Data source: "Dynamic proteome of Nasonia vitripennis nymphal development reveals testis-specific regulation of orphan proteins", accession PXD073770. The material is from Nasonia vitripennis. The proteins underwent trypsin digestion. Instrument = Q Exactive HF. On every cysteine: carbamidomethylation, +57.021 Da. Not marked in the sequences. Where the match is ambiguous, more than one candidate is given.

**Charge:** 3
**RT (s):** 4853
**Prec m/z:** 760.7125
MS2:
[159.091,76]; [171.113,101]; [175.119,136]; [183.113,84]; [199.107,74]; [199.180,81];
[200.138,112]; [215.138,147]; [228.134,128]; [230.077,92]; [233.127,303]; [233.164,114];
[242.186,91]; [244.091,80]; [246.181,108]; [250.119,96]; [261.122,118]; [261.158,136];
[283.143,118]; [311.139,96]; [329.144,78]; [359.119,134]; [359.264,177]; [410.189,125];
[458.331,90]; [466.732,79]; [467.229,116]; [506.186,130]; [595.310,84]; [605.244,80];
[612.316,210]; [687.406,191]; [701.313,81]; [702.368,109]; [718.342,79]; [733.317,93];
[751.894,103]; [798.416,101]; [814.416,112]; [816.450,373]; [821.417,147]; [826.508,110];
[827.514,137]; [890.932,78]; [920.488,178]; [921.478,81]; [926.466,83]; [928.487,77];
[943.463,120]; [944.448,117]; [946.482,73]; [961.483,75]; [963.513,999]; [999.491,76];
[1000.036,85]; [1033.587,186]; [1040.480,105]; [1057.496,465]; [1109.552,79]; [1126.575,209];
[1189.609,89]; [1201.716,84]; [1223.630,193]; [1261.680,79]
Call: IKFYFDENPYFENDVLVK
Chance of being right: 99%
PTMs: none; Elemental formula: C110H154N22O31; Intensity explained: 54%; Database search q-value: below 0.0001; Protein's organism: Nasonia vitripennis; Neutral mass: 2279.116 Da
Labelled peaks: 963.513 (y8), 1057.496 (b8), 816.450 (y7), 233.127 (int PY-CO), 612.316 (y10^2+), 1126.575 (y9), 1223.630 (y10), 687.406 (y6), 359.264 (y3), 359.119 (int DEN), 506.186 (int FDEN), 943.463 (b7), 261.122 (int PY), 283.143 (int FY-CO), 814.416 (b6), 246.181 (y2), 1040.480 (b8-NH3), 311.139 (int FY), 230.077 (int ND), 242.186 (b2), 458.331 (y4), 244.091 (int EN), 1109.552 (y9-NH3), 329.144 (int NDV), 946.482 (y8-NH3)